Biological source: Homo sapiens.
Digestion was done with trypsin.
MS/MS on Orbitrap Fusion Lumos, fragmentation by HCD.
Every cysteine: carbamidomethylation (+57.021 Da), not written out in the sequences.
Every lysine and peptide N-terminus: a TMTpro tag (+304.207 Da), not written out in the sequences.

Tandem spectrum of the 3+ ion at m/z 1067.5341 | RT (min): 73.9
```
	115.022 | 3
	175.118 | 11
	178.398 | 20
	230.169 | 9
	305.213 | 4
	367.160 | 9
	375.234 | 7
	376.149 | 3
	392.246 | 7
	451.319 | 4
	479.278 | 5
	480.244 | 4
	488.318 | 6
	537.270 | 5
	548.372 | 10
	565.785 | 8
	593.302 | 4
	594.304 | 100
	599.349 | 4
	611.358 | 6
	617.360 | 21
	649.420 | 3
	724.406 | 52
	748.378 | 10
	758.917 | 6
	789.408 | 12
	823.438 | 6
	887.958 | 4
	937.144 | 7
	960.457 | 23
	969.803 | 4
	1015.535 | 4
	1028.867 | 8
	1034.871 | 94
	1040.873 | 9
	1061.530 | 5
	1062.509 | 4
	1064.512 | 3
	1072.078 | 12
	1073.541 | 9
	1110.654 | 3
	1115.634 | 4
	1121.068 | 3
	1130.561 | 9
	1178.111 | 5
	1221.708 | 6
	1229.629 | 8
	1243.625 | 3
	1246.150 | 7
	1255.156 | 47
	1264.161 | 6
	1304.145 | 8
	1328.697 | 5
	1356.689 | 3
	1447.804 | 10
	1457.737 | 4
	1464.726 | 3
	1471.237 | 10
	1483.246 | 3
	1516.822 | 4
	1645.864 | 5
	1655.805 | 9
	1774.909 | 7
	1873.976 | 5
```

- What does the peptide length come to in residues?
  A total of 24 residues.

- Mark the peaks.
  175.118,y1+
375.234,y3+
488.318,y4+
617.360,y5+
789.408,y7+
1221.708,y8+
611.358,y8++
1447.804,y10+
724.406,y10++
1121.068,y17++
1304.145,y21++
392.246,b1+
479.278,b2+
594.304,b3+
748.378,b5+
960.457,b7+
1073.541,b8+
1130.561,b9+
1229.629,b10+
1328.697,b11+
1457.737,b12+
599.349,y5-H2O+
1516.822,y11-H3PO4+
758.917,y11-H3PO4++
1645.864,y12-H3PO4+
823.438,y12-H3PO4++
1774.909,y13-H3PO4+
887.958,y13-H3PO4++
1873.976,y14-H3PO4+
1015.535,y16-H3PO4++
1072.078,y17-H3PO4++
1178.111,y19-H3PO4++
1255.156,y21-H3PO4++
1655.805,b14-H3PO4+
1243.625,b19-H3PO4++
1034.871,precursor-H3PO4+++
1061.530,precursor-H2O+++
367.160,int. DPGP
480.244,int. PGPDI
305.213,whole tag

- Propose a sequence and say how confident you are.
  SSDPGPDIGVVEES(ph)PEKGDEISLR (confidence 99%)

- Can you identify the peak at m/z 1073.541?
  Peak at m/z 1073.541, assigned b8+: the first 8 residues (SSDPGPDI), charge 1+.

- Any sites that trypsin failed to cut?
  The peptide has 1, after K17.